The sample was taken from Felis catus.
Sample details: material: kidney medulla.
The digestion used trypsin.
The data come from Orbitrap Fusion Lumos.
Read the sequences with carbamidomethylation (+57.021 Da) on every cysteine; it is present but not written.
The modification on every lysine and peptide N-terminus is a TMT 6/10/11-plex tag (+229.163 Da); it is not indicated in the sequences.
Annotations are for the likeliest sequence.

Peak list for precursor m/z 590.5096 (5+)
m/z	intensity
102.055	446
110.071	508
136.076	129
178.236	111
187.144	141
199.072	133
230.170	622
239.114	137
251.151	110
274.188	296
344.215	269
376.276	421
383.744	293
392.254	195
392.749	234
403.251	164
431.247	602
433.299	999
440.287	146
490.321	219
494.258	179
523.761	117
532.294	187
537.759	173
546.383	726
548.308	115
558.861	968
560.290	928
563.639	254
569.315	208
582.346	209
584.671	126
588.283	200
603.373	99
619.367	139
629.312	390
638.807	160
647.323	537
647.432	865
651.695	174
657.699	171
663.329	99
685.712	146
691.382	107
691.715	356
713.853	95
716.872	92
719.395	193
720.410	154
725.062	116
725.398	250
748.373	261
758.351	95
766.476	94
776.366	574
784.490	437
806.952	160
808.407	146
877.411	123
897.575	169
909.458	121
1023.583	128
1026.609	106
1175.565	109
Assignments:
102.055  imm E
110.071  imm H
136.076  imm Y
230.170  cleaved tag
239.114  int HT
251.151  int IH
344.215  b1+
376.276  y1+
383.744  y5-H2O++
392.749  y5++
403.251  a2+
431.247  b2+
433.299  y2+
440.287  y6-H2O++
532.294  a3+
546.383  y3+
560.290  b3+
582.346  y8++
629.312  b4-H2O+
647.323  b4+
647.432  y4+
657.699  y13+++
691.382  y14+++
725.062  y15+++
725.398  y15+++ 13C
748.373  a5+
758.351  b5-H2O+
766.476  y5-H2O+
776.366  b5+
784.490  y5+
877.411  b6+
897.575  y6+
Shortlist:
#1 NSESETTGYKDDHEIHTLGK, probability 0.99
Molecular formula: C118[13C]12H205N30[15N]3O44
Monoisotopic mass: 2947.5132 Da
Precursor mass error: -0.5 ppm
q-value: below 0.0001
Organism: Felis catus